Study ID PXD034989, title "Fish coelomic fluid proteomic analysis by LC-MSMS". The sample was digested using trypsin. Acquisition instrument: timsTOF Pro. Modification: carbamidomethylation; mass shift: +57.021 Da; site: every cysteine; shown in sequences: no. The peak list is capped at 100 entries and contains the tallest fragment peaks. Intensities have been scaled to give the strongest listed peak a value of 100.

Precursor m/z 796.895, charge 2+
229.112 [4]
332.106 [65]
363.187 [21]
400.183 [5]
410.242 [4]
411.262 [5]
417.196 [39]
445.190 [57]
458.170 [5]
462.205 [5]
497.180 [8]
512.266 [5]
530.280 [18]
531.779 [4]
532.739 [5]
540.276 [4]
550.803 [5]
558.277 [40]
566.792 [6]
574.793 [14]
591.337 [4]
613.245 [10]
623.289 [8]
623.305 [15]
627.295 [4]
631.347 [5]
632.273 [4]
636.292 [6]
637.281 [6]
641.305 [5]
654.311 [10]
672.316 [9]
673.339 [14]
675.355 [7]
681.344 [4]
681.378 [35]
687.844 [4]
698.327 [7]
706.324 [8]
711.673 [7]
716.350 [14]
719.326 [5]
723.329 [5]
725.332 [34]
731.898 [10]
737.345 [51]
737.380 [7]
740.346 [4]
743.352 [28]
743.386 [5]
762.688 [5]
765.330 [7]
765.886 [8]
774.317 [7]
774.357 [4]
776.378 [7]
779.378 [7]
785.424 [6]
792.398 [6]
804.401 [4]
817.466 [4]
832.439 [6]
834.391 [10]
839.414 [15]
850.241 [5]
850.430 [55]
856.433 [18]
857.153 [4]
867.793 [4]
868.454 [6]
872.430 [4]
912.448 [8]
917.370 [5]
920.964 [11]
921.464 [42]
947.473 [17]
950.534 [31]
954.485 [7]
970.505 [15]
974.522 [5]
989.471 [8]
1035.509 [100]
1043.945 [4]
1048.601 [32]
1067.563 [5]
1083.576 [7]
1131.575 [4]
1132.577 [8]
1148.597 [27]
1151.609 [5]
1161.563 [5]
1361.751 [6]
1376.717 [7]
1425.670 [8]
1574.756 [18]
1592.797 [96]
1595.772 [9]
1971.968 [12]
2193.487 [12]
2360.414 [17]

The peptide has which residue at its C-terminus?
Lysine, symbol K.

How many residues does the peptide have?
The peptide has 14 residues.

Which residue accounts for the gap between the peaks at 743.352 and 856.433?
gap=113.081; residue=leucine or isoleucine (L/I); residue mass=113.084

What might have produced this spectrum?
* TDDILNALNM[Oxidation]ISEK - firm

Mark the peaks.
  332.106 b3
  363.187 y3
  417.196 a4
  445.190 b4
  530.280 a5
  558.277 b5
  574.793 y10++
  623.305 y5
  631.347 y11++
  654.311 b6-H2O
  672.316 b6
  719.326 y6-H2O
  725.332 b7-H2O
  737.345 y6
  743.352 b7
  839.414 b8-NH3
  850.430 y7
  856.433 b8
  921.464 y8
  1035.509 y9
  1131.575 y10-NH3
  1148.597 y10
  1376.717 y12